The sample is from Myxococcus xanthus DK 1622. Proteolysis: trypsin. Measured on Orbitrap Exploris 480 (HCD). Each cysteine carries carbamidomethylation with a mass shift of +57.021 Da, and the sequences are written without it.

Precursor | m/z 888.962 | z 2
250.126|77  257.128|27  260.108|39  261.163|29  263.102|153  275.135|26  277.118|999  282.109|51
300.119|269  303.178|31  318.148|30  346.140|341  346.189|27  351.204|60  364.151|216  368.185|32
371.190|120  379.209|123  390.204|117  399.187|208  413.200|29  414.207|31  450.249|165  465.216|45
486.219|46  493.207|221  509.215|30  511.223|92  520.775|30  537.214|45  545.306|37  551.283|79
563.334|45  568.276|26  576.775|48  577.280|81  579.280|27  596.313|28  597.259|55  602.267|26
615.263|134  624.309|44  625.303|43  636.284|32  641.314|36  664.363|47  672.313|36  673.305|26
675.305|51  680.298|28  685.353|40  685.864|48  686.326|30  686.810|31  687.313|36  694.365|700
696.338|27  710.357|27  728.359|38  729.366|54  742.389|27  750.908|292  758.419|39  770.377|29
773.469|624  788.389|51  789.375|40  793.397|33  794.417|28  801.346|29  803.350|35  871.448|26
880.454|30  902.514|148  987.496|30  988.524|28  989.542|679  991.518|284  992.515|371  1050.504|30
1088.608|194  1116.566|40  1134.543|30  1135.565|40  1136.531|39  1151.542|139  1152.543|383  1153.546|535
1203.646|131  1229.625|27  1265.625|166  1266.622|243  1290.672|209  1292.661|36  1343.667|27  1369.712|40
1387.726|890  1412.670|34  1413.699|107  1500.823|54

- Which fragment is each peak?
  b2 at 277.12, y13 at 1387.73, y13²⁺ at 694.37, y9 at 989.54, y7 at 773.47, y14²⁺ at 750.91, int PSD at 300.12, y12 at 1290.67, int PSDV at 399.19, y10 at 1088.61, y4 at 450.25, y8 at 902.51, int PSDVSE at 615.26, y11 at 1203.65, y3 at 379.21, b3 at 390.20, y14 at 1500.82, int PSD-H2O at 282.11, b7 at 788.39, y13-NH3²⁺ at 685.86, int PSDVS at 486.22, y5 at 563.33, y13-H2O at 1369.71, y13-H2O²⁺ at 685.35, precursor-NH3²⁺ at 880.45, b7-H2O at 770.38, y14-NH3²⁺ at 742.39

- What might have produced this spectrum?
  FELPSDVSEPLLAFGR
Confidence: 0.99
Could also be: -
Looks chimeric with: DFTFICPTEIAEFGK, 2+, precursor 887.92. Ions: b2 at 263.10, y3 at 351.20, b3 at 364.15, b4 at 511.22, y5 at 551.28, b5 at 624.31, y6 at 664.36, y9 at 991.52, y10 at 1151.54